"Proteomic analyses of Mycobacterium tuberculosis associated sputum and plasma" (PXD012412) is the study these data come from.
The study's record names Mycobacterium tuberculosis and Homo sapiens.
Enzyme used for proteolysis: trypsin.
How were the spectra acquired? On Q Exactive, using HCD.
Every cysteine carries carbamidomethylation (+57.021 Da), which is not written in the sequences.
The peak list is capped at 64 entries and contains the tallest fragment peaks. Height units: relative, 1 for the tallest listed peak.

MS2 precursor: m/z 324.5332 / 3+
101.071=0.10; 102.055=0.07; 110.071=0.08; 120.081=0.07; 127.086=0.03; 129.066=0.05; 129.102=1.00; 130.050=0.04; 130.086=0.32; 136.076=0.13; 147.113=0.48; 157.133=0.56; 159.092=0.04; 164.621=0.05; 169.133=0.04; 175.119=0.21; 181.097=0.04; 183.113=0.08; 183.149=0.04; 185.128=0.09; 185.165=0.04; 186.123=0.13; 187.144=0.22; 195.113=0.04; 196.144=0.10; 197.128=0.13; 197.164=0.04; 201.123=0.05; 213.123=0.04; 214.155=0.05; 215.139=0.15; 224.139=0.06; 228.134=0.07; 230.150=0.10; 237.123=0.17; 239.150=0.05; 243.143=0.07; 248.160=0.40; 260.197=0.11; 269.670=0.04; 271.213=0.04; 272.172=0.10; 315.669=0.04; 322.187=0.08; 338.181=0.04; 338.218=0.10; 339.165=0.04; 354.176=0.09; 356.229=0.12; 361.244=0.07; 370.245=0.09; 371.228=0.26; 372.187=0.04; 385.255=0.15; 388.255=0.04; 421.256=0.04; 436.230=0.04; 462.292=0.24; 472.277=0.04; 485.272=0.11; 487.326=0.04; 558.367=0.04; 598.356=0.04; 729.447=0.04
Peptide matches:
1) GGKIEVQLK (very strong, 99%)
Modifications: none; Molecular formula: C43H78N12O13; Theoretical neutral mass: 970.5811 Da; Precursor mass error: -3.5 ppm; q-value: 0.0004; Protein: Vitamin K-dependent protein S (PROS1, P07225); Residues: 356-364; Taxon: Homo sapiens; Precursor neutral mass: 970.578 Da; Order taken from the database: G1-K3
Labelled peaks:
101.071=0.10 = imm(Q); 102.055=0.07 = imm(E); 110.071=0.08 = unknown; 120.081=0.07 = unknown; 127.086=0.03 = unknown; 129.066=0.05 = unknown; 129.102=1.00 = y1-18; 130.050=0.04 = unknown; 130.086=0.32 = y1-17; 136.076=0.13 = unknown; 147.113=0.48 = y1; 157.133=0.56 = unknown; 159.092=0.04 = unknown; 164.621=0.05 = unknown; 169.133=0.04 = unknown; 175.119=0.21 = unknown; 181.097=0.04 = unknown; 183.113=0.08 = unknown; 183.149=0.04 = unknown; 185.128=0.09 = unknown; 185.165=0.04 = unknown; 186.123=0.13 = unknown; 187.144=0.22 = unknown; 195.113=0.04 = unknown; 196.144=0.10 = unknown; 197.128=0.13 = unknown; 197.164=0.04 = unknown; 201.123=0.05 = unknown; 213.123=0.04 = unknown; 214.155=0.05 = unknown; 215.139=0.15 = unknown; 224.139=0.06 = unknown; 228.134=0.07 = unknown; 230.150=0.10 = unknown; 237.123=0.17 = unknown; 239.150=0.05 = unknown; 243.143=0.07 = b3; 248.160=0.40 = unknown; 260.197=0.11 = y2; 269.670=0.04 = unknown; 271.213=0.04 = unknown; 272.172=0.10 = unknown; 315.669=0.04 = unknown; 322.187=0.08 = unknown; 338.181=0.04 = unknown; 338.218=0.10 = b4-18; 339.165=0.04 = unknown; 354.176=0.09 = unknown; 356.229=0.12 = b4; 361.244=0.07 = unknown; 370.245=0.09 = y3-18; 371.228=0.26 = y3-17; 372.187=0.04 = unknown; 385.255=0.15 = unknown; 388.255=0.04 = y3; 421.256=0.04 = unknown; 436.230=0.04 = unknown; 462.292=0.24 = unknown; 472.277=0.04 = unknown; 485.272=0.11 = b5; 487.326=0.04 = y4; 558.367=0.04 = unknown; 598.356=0.04 = y5-18; 729.447=0.04 = y6